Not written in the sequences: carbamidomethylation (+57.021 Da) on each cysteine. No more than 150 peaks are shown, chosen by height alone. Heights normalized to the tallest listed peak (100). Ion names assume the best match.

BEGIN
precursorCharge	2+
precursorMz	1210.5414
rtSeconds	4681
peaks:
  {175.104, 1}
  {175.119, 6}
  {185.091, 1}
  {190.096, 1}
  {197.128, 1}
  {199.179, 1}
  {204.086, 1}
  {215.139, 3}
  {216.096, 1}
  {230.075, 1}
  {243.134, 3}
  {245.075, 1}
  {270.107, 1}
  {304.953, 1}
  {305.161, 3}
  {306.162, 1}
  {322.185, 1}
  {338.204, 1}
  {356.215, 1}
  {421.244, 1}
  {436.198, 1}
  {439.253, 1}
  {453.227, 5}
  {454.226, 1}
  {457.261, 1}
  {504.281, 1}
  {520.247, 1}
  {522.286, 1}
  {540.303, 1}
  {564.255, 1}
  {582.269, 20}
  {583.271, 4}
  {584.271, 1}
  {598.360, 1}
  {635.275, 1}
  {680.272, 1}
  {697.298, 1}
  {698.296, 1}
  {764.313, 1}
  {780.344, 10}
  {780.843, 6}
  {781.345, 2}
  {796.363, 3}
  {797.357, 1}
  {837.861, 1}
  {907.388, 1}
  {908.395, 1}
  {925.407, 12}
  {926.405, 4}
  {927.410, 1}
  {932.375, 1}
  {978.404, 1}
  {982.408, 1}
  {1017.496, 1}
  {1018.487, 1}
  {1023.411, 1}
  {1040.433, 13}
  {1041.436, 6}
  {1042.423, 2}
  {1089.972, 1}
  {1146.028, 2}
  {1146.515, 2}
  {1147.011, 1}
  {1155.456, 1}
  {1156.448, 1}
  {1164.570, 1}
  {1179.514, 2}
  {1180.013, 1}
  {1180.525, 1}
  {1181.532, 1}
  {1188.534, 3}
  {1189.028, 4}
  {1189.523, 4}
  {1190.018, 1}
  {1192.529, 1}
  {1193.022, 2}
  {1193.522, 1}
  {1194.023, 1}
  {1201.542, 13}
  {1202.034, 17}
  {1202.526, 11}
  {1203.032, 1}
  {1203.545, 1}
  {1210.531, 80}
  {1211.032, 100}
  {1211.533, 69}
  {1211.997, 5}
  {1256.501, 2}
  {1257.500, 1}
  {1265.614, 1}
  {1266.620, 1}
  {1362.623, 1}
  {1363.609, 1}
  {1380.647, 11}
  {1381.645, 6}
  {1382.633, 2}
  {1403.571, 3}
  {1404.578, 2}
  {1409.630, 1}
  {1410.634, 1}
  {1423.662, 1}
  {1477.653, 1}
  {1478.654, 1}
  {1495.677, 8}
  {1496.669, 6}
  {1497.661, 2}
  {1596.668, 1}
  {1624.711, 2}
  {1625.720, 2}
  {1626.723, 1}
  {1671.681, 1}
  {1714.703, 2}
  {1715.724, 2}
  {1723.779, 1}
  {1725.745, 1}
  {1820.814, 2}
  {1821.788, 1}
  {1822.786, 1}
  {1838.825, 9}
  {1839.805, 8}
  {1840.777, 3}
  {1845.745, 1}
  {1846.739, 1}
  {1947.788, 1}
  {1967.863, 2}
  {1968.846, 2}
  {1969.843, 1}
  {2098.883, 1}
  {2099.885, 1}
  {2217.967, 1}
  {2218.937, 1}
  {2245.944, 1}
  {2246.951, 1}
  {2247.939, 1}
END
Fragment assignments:
  175.119 y1
  322.185 y2
  453.227 y3
  582.269 y4
  697.298 y5
  796.363 y6
  925.407 y7
  1040.433 y8
  1155.456 y9
  1256.501 y10
  1403.571 y11
  780.344 y12(2+)
  837.861 y13(2+)
  982.408 y16(2+)
  1146.028 y19(2+)
  243.134 b2
  356.215 b3
  457.261 b4
  1017.496 b9
  1164.570 b10
  1265.614 b11
  1380.647 b12
  1495.677 b13
  1624.711 b14
  1723.779 b15
  1838.825 b16
  1967.863 b17
  2098.883 b18
  2245.944 b19
  305.161 y2-NH3
  436.198 y3-NH3
  564.255 y4-H2O
  680.272 y5-NH3
  907.388 y7-H2O
  1023.411 y8-NH3
  1714.703 y14-NH3
  1845.745 y15-NH3
  338.204 b3-H2O
  439.253 b4-H2O
  540.303 b5-H2O
  1362.623 b12-H2O
  1363.609 b12-NH3
  1477.653 b13-H2O
  1820.814 b16-H2O
  1821.788 b16-NH3
  215.139 a2
  2217.967 a19
  1201.542 p-H2O(2+)
  1210.531 p(2+)
  245.075 internal DE
  520.247 internal DRFT
  306.162 y2-NH3+i
  454.226 y3+i
  583.271 y4+i
  584.271 y4+2i
  698.296 y5+i
  780.843 y12(2+)+i
  781.345 y12(2+)+2i
  908.395 y7-H2O+i
  926.405 y7+i
  927.410 y7+2i
  1041.436 y8+i
  1202.034 p-H2O(2+)+i
  1202.526 p-H2O(2+)+2i
  1203.032 p-H2O(2+)+3i
  1211.032 p(2+)+i
  1211.533 p(2+)+2i
  1257.500 y10+i
  1266.620 b11+i
  1381.645 b12+i
  1404.578 y11+i
  1478.654 b13-H2O+i
  1496.669 b13+i
  1497.661 b13+2i
  1625.720 b14+i
  1626.723 b14+2i
  1822.786 b16-NH3+i
  1846.739 y15-NH3+i
  2099.885 b18+i
  2246.951 b19+i
  2247.939 b19+2i
Proposed peptides:
#1 ELLTTMGDRFTDDEVDEMFR, near certain, 99%
Monoisotopic mass: 2419.0672 Da
Precursor mass error: +0.4 ppm
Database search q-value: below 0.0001
Source protein: EF-hand domain-containing protein (DPMN_084397, A0A9D3YE82)
Organism: Dreissena polymorpha
Neutral mass: 2419.068 Da
Order not shown by the fragments: T5-G7

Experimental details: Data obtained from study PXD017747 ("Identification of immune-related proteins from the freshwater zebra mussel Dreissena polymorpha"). The sample was prepared from Dreissena polymorpha. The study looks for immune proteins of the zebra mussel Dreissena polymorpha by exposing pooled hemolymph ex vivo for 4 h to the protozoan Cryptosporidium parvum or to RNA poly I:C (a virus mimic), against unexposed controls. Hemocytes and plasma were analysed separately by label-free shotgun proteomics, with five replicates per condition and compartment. Proteolysis: trypsin. MS instrument: Q Exactive HF.